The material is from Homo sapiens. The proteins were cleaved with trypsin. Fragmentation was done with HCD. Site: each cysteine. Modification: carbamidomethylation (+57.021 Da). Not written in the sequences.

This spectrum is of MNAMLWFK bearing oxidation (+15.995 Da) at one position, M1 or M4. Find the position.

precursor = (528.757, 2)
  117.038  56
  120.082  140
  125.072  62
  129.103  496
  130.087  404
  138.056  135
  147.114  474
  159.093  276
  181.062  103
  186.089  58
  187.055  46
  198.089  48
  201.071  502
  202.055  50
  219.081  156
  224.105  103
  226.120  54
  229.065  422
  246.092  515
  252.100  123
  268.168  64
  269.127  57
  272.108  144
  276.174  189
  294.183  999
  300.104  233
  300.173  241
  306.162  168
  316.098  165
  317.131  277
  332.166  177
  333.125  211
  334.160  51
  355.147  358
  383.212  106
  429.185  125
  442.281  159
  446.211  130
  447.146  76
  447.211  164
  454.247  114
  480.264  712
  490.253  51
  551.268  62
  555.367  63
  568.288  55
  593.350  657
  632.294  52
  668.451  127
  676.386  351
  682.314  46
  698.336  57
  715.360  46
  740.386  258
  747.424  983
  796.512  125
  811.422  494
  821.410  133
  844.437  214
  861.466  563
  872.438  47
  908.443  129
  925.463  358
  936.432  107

The site is M4, that is, MNAM(+15.99)LWFK. The ions b2+ at 246.092, y6+ at 811.422 and y7+ at 925.463 fit M4 and not M1.

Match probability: 99%
Marked peaks: 120.082 is imm. F | 129.103 is y1-H2O+ | 130.087 is y1-NH3+ | 147.114 is y1+ | 159.093 is imm. W | 186.089 is internal NA | 219.081 is internal AM(+15.99) | 229.065 is b2-NH3+ | 246.092 is b2+ | 276.174 is y2-H2O+ | 294.183 is y2+ | 300.104 is b3-NH3+ | 300.173 is internal LW | 306.162 is internal WF-CO | 317.131 is b3+ | 332.166 is internal AM(+15.99)L | 333.125 is internal NAM(+15.99) | 334.160 is internal WF | 446.211 is internal NAM(+15.99)L | 447.211 is internal M(+15.99)LW | 480.264 is y3+ | 593.350 is y4+ | 676.386 is y5-CH4SO+ | 740.386 is y5+ | 747.424 is y6-CH4SO+ | 811.422 is y6+ | 861.466 is y7-CH4SO+ | 908.443 is y7-NH3+ | 925.463 is y7+